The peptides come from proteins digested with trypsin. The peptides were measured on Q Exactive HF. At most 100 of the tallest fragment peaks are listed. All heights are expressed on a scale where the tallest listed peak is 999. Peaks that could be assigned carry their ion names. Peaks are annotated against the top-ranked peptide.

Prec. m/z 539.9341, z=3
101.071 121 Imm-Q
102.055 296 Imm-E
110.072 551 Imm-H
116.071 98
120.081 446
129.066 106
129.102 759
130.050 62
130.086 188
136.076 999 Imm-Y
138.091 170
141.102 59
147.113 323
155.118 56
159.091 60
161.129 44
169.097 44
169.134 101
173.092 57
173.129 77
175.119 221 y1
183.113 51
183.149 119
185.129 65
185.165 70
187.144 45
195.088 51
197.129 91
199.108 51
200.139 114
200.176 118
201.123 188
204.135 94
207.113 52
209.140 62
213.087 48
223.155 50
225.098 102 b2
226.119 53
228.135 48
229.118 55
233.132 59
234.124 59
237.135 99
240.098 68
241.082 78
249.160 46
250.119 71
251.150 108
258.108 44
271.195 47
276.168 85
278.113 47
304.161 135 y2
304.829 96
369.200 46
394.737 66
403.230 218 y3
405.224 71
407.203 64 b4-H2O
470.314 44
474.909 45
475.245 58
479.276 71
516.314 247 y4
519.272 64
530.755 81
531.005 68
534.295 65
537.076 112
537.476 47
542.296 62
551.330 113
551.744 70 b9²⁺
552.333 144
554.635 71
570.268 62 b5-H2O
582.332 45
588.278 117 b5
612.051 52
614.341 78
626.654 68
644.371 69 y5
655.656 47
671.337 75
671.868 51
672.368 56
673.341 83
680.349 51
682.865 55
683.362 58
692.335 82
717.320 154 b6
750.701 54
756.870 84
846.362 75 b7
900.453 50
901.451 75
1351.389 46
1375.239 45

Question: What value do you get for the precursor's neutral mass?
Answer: 1616.780 Da, the result of (m/z minus 1.00728) times 3.

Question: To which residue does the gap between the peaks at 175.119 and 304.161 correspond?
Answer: Peak-to-peak difference 129.042; matches glutamate (E), residue mass 129.043.

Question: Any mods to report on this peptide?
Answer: The answer is no.

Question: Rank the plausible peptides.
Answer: HSLSYEEQQLVER - 99%

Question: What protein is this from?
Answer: Protease HtpX (htpX, A0AC61YXF3), residues 84 to 96.

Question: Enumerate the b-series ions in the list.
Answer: b2, b5, b6, b7 and b9.

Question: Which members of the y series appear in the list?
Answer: y1, y2, y3, y4 and y5.

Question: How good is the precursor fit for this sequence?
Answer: We calculate m/z 539.9338, so the error is +0.6 ppm.